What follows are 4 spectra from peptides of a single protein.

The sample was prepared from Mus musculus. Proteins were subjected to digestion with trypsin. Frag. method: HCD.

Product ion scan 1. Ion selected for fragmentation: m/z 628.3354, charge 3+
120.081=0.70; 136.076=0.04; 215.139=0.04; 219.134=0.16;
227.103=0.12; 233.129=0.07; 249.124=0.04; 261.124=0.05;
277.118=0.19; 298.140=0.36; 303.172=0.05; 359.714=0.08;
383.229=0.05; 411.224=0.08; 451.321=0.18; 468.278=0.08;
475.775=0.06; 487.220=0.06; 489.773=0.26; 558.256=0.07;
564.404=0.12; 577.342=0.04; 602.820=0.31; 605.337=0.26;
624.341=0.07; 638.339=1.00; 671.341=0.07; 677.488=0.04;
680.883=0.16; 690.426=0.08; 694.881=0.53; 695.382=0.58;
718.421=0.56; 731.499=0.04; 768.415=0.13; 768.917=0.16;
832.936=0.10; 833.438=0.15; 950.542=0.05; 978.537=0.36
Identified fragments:
219.134 → y2
468.278 → b1
605.337 → b2
303.172 → b2 2+
718.421 → b3
359.714 → b3 2+
978.537 → b5
489.773 → b5 2+
602.820 → b7 2+
638.339 → b8 2+
694.881 → b9 2+
768.415 → b10 2+
832.936 → b11 2+
577.342 → a2
690.426 → a3
950.542 → a5
227.103 → int PE
233.129 → int PY-CO
249.124 → int FE-CO
261.124 → int PY
277.118 → int FE
298.140 → int PEA
411.224 → int PEAI
487.220 → int PYPE
558.256 → int PYPEA
671.341 → int PYPEAI
120.081 → imm F
136.076 → imm Y
695.382 → b9 2+ isotope
768.917 → b10 2+ isotope
833.438 → b11 2+ isotope
First choice: [+304.2071]-YHLPYPEAIFEIS (prob. 99%)

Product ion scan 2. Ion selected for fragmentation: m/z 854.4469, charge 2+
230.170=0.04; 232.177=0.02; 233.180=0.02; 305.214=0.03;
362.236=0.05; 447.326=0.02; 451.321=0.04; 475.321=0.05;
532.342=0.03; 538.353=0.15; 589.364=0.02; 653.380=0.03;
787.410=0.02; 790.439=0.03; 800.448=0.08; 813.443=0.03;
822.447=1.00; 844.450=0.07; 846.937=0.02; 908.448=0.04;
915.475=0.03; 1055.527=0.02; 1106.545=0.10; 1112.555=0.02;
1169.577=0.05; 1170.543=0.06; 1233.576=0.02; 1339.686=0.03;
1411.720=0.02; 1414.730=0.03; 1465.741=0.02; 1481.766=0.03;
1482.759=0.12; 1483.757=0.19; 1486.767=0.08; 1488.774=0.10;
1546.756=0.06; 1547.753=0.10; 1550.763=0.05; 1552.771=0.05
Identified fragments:
451.321 → y1
538.353 → y2
653.380 → y3
800.448 → y4
915.475 → y5
1233.576 → y9
362.236 → b1
475.321 → b2
532.342 → b3
589.364 → b4
908.448 → b7
1170.543 → b9
1112.555 → y8-CH4SO
1169.577 → y9-CH4SO
844.450 → b7-CH4SO
1106.545 → b9-CH4SO
447.326 → a2
822.447 → prec-CH4SO 2+
305.214 → whole tag
First choice: [+304.2071]-GLGGGM[+15.9949]DFDSK[+304.2071] (prob. 99%)

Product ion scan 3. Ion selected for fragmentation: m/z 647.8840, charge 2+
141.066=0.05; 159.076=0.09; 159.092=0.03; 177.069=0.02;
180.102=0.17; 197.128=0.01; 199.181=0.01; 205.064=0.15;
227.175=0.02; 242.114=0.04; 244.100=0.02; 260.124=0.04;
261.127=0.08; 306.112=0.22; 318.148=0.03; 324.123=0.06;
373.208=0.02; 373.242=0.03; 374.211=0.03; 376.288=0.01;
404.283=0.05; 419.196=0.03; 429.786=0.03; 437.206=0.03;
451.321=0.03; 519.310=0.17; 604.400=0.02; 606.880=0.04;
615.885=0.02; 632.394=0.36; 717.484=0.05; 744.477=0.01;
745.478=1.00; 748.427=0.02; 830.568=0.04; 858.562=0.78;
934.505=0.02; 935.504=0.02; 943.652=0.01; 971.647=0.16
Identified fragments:
324.123 → y3
437.206 → y4
404.283 → b1
519.310 → b2
632.394 → b3
745.478 → b4
858.562 → b5
971.647 → b6
159.076 → y2-H2O
260.124 → y3-CH4SO
306.112 → y3-H2O
373.208 → y4-CH4SO
419.196 → y4-H2O
376.288 → a1
604.400 → a3
717.484 → a4
830.568 → a5
943.652 → a6
615.885 → prec-CH4SO 2+
177.069 → int M[+15.9949]G-CO
199.181 → int LL-CO
205.064 → int M[+15.9949]G
227.175 → int LL
261.127 → int IM[+15.9949]
318.148 → int IM[+15.9949]G
374.211 → int IIM[+15.9949]
First choice: [+304.2071]-VDLLIIM[+15.9949]GT (prob. 99%)

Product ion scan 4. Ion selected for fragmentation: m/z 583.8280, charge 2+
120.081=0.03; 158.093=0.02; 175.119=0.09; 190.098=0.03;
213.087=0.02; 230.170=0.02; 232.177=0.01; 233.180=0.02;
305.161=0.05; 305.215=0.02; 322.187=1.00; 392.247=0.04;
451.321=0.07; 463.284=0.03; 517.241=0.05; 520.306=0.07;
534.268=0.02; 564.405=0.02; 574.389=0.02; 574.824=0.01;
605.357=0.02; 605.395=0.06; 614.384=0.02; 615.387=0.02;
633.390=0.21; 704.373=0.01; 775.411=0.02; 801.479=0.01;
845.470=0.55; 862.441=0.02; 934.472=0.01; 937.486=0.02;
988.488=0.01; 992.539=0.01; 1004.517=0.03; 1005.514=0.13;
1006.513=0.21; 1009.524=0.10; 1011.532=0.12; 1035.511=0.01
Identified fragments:
175.119 → y1
322.187 → y2
534.268 → y4
704.373 → y6
775.411 → y7
392.247 → b1
463.284 → b2
520.306 → b3
633.390 → b4
845.470 → b6
992.539 → b7
158.093 → y1-NH3
305.161 → y2-NH3
517.241 → y4-NH3
605.395 → a4
574.824 → prec-H2O 2+
213.087 → int PD
120.081 → imm F
305.215 → whole tag
First choice: [+304.2071]-SAGIPDFR (prob. 99%)

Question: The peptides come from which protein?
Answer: NAD-dependent protein deacetylase sirtuin-2 (Sirt2, Q8VDQ8).

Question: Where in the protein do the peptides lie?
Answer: SAGIPDFR (90-97), YHLPYPEAIFEIS (110-122), VDLLIIMGT (254-262), GLGGGMDFDSK (302-312).

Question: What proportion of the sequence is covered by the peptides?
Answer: A total of 41 of 389 residues (11%).